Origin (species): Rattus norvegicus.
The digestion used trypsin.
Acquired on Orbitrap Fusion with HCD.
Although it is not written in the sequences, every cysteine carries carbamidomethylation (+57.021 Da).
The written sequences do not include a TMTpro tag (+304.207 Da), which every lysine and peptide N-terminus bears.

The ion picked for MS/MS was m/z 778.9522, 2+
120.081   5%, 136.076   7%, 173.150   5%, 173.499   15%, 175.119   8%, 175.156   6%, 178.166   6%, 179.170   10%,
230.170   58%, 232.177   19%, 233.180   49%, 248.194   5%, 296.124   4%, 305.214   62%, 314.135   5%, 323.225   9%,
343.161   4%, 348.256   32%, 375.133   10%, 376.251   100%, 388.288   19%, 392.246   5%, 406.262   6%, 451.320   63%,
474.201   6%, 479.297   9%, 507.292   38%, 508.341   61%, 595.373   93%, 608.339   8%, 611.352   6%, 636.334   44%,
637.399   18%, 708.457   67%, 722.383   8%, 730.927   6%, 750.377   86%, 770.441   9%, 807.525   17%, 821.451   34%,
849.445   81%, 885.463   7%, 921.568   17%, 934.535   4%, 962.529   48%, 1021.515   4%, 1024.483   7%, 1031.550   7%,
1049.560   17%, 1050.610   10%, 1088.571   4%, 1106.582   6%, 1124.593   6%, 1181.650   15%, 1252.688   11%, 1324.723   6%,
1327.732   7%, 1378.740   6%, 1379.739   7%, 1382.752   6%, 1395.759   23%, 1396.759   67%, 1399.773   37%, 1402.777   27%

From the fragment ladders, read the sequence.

The precursor has m/z 778.9522 and charge 2+, which gives a neutral mass of 1555.890 Da.

y series (read from the C-terminus; start 19.018, water plus a proton):
y1 451.320: +432.302 = K(+304.21)
y2 508.341: +57.021 = G
y3 595.373: +87.032 = S
y4 708.457: +113.084 = L/I
y5 807.525: +99.068 = V
y6 921.568: +114.043 = N
y7 1050.610: +129.042 = E
y8 1181.650: +131.040 = M
End of the y ladder to MH+: 375.25 = A with the terminal +304.21

For the b series, read from the N-terminus and start from a proton (1.007):
b1 376.251: +375.244 = A with the terminal +304.21
b2 507.292: +131.041 = M
b3 636.334: +129.042 = E
b4 750.377: +114.043 = N
b5 849.445: +99.068 = V
b6 962.529: +113.084 = L/I
b7 1049.560: +87.031 = S
b8 1106.582: +57.022 = G
Interval from the last b ion to the full peptide (MH+ less H2O): 432.30 = K(+304.21)

The spectrum matches AMENVLSGK, whose calculated mass is 1555.889 Da. These steps cannot tell L from I.

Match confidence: secure
Interpreted peaks: y_1 451.320, y_2 508.341, y_3 595.373, y_4 708.457, y_5 807.525, y_6 921.568, y_7 1050.610, y_8 1181.650, b_1 376.251, b_2 507.292, b_3 636.334, b_4 750.377, b_5 849.445, b_6 962.529, b_7 1049.560, b_8 1106.582, b_7-18 1031.550, b_8-18 1088.571, a_1 348.256, a_2 479.297, a_3 608.339, a_4 722.383, a_5 821.451, a_6 934.535, precursor-17^2+ 770.441, internal ENV 343.161, internal MEN 375.133, internal MENV 474.201, tag ion 305.214